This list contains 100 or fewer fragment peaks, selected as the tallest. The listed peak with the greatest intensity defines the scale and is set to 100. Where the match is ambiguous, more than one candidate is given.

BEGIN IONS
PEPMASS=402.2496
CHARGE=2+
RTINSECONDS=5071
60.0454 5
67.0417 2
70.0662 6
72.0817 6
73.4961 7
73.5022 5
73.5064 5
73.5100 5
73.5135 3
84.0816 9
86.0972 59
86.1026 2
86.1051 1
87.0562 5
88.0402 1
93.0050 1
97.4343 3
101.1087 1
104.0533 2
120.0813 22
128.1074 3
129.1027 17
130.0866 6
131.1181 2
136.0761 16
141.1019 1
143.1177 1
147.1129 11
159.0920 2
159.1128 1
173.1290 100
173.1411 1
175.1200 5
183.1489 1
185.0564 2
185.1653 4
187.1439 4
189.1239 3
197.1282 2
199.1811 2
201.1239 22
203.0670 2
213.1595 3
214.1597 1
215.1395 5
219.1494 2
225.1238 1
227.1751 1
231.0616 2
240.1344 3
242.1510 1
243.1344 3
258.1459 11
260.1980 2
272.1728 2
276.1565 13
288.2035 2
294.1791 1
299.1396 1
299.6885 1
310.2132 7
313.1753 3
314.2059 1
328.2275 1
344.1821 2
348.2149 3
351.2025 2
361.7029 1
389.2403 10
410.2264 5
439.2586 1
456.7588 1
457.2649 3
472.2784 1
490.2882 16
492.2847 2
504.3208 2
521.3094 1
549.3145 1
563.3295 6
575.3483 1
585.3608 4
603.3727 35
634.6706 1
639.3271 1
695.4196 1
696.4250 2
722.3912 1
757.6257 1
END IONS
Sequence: SLLTIEK
Estimated probability: 98%
Modified residues: none
Formula: C36H66N8O12
Theoretical neutral mass: 802.4800 Da
Cleavages seen: 5 of 6
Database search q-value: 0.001
From protein: Mediator of DNA damage checkpoint protein 1 (Mdc1, Q5PSV9)
Position in protein: 143-149
Species: Mus musculus
Stretches of unproven order: S1-L2
Peak labels:
60.0454,a1+
84.0816,immonium K-NH3
86.0972,immonium L/I
101.1087,immonium K
129.1027,y1-H2O+
130.0866,y1-NH3+
147.1129,y1+
173.1290,a2+
187.1439,int LT-CO
197.1282,int LT-H2O
199.1811,int LL-CO
201.1239,b2+
215.1395,int LT
225.1238,int IE-H2O
227.1751,int LL
243.1344,int IE
258.1459,y2-H2O+
276.1565,y2+
314.2059,b3+
344.1821,int TIE
389.2403,y3+
457.2649,int LTIE
472.2784,y4-H2O+
490.2882,y4+
585.3608,y5-H2O+
603.3727,y5+

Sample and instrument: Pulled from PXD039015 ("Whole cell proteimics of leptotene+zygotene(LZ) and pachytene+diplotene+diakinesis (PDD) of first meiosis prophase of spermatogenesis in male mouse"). Sample origin: Mus musculus. The sample was digested using trypsin. The instrument in this experiment was Q Exactive Plus; ions were fragmented by HCD.